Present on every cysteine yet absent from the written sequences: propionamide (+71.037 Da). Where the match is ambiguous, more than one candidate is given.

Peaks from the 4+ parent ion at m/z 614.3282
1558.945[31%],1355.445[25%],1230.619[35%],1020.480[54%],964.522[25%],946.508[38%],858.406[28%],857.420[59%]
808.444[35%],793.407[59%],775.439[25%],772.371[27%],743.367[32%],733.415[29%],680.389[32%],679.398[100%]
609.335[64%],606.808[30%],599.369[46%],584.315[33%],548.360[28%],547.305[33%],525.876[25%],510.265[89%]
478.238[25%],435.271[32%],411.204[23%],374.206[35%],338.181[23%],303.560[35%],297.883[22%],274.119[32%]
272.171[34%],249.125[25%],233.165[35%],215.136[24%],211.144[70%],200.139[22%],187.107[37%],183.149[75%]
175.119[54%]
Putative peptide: LLHAIMPSTFIPLYTM[+15.9949]VTFSR
Match confidence: very high, 99%
PTMs: oxidation on M16; Elemental formula: C115H180N26O29S2; Precursor error: -0.6 ppm; Bond coverage: 10 of 20; From protein: Kynurenine 3-monooxygenase (KMO, A0A3Q1M294); Residues: 385-405; Organism: Bos taurus
Ion assignments:
y1+ +R	175.119
y4+ +TFS	510.265
y5+ +V	609.335
y7+ +TM[+15.9949]	857.420
y8+ +Y	1020.480
y10+ +PL	1230.619
b4+	435.271
b5+ +I	548.360
b6+ +M	679.398
b9+ +PST	964.522
y10-H2O++	606.808
b9-H2O+	946.508
internal IP-CO	183.149
internal IP	211.144
internal TF	249.125
internal PLY	374.206

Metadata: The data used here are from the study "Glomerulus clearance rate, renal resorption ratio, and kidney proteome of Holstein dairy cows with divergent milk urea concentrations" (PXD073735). Sampled organism(s): Bos taurus. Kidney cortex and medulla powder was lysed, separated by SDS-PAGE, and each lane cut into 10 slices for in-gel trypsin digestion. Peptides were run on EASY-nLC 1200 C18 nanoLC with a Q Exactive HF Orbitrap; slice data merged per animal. The sample: strain: German Holstein; material: kidney cortex and medulla; medium: total mixed ration, 15% crude protein. Proteolysis was carried out with trypsin. Which instrument? Q Exactive HF.